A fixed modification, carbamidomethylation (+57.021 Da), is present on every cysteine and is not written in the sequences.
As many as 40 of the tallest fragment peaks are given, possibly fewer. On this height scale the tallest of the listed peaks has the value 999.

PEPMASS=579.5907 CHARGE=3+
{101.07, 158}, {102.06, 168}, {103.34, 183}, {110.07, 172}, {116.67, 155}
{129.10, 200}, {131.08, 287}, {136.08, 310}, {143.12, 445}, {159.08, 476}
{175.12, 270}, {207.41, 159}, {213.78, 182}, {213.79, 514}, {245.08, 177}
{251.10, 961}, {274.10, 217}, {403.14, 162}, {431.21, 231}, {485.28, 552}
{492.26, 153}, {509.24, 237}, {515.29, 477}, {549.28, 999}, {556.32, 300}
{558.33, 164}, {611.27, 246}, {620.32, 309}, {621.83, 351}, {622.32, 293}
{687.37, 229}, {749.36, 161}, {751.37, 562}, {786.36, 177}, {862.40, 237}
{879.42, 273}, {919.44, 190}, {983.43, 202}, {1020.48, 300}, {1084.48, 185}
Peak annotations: immonium E at 102.06, immonium H at 110.07, a2 at 131.08, b2 at 159.08, y1 at 175.12, b3 at 274.10, b4 at 403.14, y5-CH4SO at 485.28, y4 at 492.26, y5 at 549.28, y6-CH4SO at 556.32, y11^2+ at 611.27, y6 at 620.32, y7 at 749.36, y9-CH4SO at 919.44, y9 at 983.43, y10-CH4SO at 1020.48, y10 at 1084.48
Matches:
1) TGDEIHTSM[+15.9949]EAGAM[+15.9949]VR (secure, 99%)
Mods: oxidation on M9 and oxidation on M14; Calculated monoisotopic mass: 1735.7505 Da; Precursor neutral mass: 1735.750 Da

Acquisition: Protein digestion was performed with trypsin. For these measurements the instrument was Q Exactive HF.